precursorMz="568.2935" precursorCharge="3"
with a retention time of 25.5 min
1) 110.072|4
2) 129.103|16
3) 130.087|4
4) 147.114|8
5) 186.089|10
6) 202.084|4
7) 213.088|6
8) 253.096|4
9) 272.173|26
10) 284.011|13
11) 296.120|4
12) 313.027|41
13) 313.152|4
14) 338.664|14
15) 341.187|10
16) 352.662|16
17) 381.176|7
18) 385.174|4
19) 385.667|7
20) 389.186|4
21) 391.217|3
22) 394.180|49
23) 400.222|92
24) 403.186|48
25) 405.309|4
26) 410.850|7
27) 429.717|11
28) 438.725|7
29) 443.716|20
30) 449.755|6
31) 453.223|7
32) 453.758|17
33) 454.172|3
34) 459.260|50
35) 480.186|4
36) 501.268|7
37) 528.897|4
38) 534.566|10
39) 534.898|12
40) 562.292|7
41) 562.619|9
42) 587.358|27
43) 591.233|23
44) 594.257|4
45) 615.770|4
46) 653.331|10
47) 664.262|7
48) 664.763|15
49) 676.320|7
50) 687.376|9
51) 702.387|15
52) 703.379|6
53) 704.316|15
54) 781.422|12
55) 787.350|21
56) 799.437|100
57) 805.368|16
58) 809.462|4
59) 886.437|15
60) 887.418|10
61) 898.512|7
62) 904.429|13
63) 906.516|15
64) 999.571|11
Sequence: SNHDHLTVPDKPAGSK - secure, 99%
Formula: C72H115N23O25; Precursor error: +8.9 ppm; Share of listed intensity explained: 66%; Observed mass: 1701.859 Da
Marked peaks:
- immonium H, 110.072
- y1-H2O, 129.103
- y1-NH3, 130.087
- y1, 147.114
- b2, 202.084
- internal PD, 213.088
- internal HD, 253.096
- b5++, 296.120
- internal PAGS, 313.152
- internal PDK, 341.187
- b6++, 352.662
- y8-H2O++, 391.217
- b7-H2O++, 394.180
- y8++, 400.222
- b7++, 403.186
- b8-H2O++, 443.716
- y9++, 449.755
- b4, 454.172
- y5, 459.260
- y14+++, 501.268
- prec-H2O+++, 562.292
- prec-NH3+++, 562.619
- y6, 587.358
- b5, 591.233
- a6, 676.320
- y7, 702.387
- b6, 704.316
- y8-H2O, 781.422
- b7-H2O, 787.350
- y8, 799.437
- b7, 805.368
- y9, 898.512
- b8, 904.429

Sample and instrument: Origin (species): Homo sapiens. The data were collected using HCD fragmentation.